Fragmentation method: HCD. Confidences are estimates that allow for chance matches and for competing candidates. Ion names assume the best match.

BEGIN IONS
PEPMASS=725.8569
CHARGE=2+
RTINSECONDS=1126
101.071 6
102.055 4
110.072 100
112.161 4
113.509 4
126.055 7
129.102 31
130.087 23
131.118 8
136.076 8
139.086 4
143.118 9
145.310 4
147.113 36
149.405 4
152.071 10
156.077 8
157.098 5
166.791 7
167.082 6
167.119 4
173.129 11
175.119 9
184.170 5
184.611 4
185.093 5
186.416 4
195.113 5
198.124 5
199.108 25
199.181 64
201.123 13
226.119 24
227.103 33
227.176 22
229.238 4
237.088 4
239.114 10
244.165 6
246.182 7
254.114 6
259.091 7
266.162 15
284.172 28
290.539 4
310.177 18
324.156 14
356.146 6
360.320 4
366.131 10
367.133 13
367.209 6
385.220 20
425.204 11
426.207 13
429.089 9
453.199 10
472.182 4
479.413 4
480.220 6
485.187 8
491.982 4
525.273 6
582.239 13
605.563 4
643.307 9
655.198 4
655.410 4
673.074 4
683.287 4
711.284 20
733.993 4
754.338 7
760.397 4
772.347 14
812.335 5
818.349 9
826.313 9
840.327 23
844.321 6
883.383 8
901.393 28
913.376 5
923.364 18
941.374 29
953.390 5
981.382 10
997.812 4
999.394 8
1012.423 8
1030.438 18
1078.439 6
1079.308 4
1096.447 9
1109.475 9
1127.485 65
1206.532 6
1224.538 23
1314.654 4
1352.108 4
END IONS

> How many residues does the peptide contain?
12 residues in total.

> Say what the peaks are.
102.055: imm E; 110.072: imm H; 129.102: y1-H2O; 130.087: y1-NH3; 147.113: y1; 167.119: internal PP-CO; 195.113: internal PP; 199.108: internal PE-CO; 199.181: a2; 227.103: internal PE; 227.176: b2; 239.114: internal TH; 259.091: internal EE; 266.162: y2-H2O; 284.172: y2; 324.156: internal PPE; 356.146: internal PEE; 367.209: y3-H2O; 385.220: y3; 453.199: internal PPEE; 485.187: internal PEEE; 582.239: internal PPEEE; 643.307: y5; 711.284: internal PPEEEE; 754.338: y6-H2O; 772.347: y6; 883.383: y7-H2O; 901.393: y7; 1012.423: y8-H2O; 1030.438: y8; 1109.475: y9-H2O; 1127.485: y9; 1206.532: y10-H2O; 1224.538: y10

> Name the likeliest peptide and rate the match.
* ILPPEEEEETHK (99%)

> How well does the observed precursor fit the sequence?
Theoretical m/z 725.8566; mass error +0.3 ppm.

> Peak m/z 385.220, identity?
mz=385.220; ion=y3; description=the last 3 residues (THK), charge 1+